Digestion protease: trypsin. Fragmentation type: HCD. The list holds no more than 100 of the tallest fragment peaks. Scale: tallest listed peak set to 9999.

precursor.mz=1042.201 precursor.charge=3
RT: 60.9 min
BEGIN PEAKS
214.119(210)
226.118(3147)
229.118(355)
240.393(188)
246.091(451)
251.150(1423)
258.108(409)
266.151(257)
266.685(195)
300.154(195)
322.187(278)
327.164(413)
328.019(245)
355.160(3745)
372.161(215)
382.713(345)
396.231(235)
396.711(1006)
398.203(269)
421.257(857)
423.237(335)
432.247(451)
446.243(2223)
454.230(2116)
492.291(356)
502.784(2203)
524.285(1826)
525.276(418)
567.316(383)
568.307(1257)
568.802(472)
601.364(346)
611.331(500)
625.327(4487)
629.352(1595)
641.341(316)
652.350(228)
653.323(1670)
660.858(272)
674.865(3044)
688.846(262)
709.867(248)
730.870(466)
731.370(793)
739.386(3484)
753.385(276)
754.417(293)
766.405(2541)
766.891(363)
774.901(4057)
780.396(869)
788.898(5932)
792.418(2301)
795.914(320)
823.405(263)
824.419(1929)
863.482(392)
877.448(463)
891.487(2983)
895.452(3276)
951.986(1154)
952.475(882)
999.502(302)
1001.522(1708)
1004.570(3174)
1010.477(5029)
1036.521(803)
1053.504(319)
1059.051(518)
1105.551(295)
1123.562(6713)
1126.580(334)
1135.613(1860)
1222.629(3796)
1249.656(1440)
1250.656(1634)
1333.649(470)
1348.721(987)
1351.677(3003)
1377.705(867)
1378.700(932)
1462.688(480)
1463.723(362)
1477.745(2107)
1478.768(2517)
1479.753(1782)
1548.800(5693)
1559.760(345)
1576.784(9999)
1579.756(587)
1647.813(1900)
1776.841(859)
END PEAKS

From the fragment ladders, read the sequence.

The precursor's neutral mass is 3123.581 Da, given m/z 1042.201 and charge 3+.

The y series goes from the C-terminus, and its starting value is water plus a proton (19.018):
y2 322.187: +303.169 = a gap consistent with F + R
y3 423.237: +101.050 = T
y4 524.285: +101.048 = T
y5 653.323: +129.038 = E
y6 766.405: +113.082 = L/I
y7 895.452: +129.047 = E
y8 1010.477: +115.025 = D
y9 1123.562: +113.085 = L/I
y10 1222.629: +99.067 = V
y11 1351.677: +129.048 = E
y12 1479.753: +128.076 = Q
Going from the last y ion to the whole peptide (MH+): 1644.84 = an unassigned stretch

b series (read from the N-terminus; start 1.007, a proton):
b2 251.150: +250.143 = a gap consistent with H + L/I
b? 421.257: +170.107 = a gap consistent with A + V, or G + L/I
b? 492.291: +71.034 = A
b? 629.352: +137.061 = H
b? 792.418: +163.066 = Y
b? 891.487: +99.069 = V
b? 1004.570: +113.083 = L/I
b? 1135.613: +131.043 = M
b? 1249.656: +114.043 = N
b? 1348.721: +99.065 = V
b? 1477.745: +129.024 = E
b? 1548.800: +71.055 = A

b 1548.800 plus y 1479.753 differs from the neutral mass plus two protons by 97.04 = P

These singly charged ions give only part of the sequence: [gap 250.143][gap 170.107]AHYVLMNVEAPQEVLDELETT[gap 303.169]. Mass does not tell L from I, so L stands for either.

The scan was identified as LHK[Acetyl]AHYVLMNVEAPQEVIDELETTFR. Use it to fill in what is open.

- LH: calculated 250.143, observed 250.143
- K[Acetyl]: calculated 170.106, observed 170.107
- FR: calculated 303.170, observed 303.169
Its calculated mass is 3123.570 Da, and the precursor gives 3123.581.

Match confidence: 0.85
Assignments:
214.119,int(NV)
226.118,int(PQ)
229.118,int(VE)
246.091,int(MN)
251.150,b2
258.108,int(QE)
300.154,int(VEA)
322.187,y2
327.164,y5++
355.160,int(PQE)
396.711,b6++
421.257,b3
423.237,y3
446.243,b7++
454.230,int(PQEV)
492.291,b4
502.784,b8++
524.285,y4
567.316,int(PQEVI)
568.307,b9++
611.331,b5-H2O
625.327,b10++
629.352,b5
653.323,y5
674.865,b11++
730.870,b12-NH3++
731.370,y12-H2O++
739.386,b12++
766.405,y6
774.901,b13++
780.396,y13-NH3++
788.898,y13++
792.418,b6
824.419,y14++
877.448,y7-H2O
891.487,b7
895.452,y7
951.986,b16++
1001.522,b17++
1004.570,b8
1010.477,y8
1036.521,prec-NH3+++
1105.551,y9-H2O
1123.562,y9
1135.613,b9
1222.629,y10
1249.656,b10
1250.656,b10 isotope
1333.649,y11-H2O
1348.721,b11
1351.677,y11
1462.688,y12-NH3
1477.745,b12
1479.753,y12
1548.800,b13
1559.760,y13-NH3
1576.784,y13
1647.813,y14
1776.841,y15